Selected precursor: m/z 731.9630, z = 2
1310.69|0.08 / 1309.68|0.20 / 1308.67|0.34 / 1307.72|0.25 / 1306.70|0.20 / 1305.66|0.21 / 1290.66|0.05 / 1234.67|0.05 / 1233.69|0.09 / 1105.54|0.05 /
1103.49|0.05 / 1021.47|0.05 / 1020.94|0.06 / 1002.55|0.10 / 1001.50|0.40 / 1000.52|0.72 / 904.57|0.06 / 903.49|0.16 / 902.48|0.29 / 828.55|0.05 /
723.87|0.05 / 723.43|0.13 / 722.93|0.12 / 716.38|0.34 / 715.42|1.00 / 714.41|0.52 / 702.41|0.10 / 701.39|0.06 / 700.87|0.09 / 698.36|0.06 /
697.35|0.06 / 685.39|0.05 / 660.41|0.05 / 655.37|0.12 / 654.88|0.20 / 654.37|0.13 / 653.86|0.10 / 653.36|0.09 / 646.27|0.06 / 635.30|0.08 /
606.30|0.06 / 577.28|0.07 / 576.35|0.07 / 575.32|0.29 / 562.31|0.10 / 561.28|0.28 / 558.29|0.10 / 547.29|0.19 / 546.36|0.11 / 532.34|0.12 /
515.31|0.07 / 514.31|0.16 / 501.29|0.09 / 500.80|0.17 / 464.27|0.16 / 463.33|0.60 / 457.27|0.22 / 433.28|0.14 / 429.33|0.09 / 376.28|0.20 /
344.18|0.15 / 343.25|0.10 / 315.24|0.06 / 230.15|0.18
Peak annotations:
ion	m/z
y1 +K(+229.16)	376.28
y2 +S	463.33
y4 +GD	635.30
b1 +(+229.16)-I	343.25
b3 +QK(+229.16)	828.55
b5 +GD	1000.52
b5^2+	500.80
a1	315.24
y3-NH3 or y6^2+	561.28
prec-H2O^2+	722.93
y2 M+1	464.27
b5 M+1	1001.50
Call: (+229.16)-IQK(+229.16)GDSK(+229.16) (confidence 75%)

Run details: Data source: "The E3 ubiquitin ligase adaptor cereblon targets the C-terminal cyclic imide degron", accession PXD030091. Organisms in this study: Homo sapiens and Bos taurus. Sample details: strain: HEK293T; material: cultured cells; extract: tryptic peptides, high-pH reversed-phase fraction; fraction: 14. Enzyme: trypsin. For these measurements the instrument was Orbitrap Fusion Lumos and fragmentation was done by CID. Fragments were measured at unit resolution, so match them within 0.5 m/z.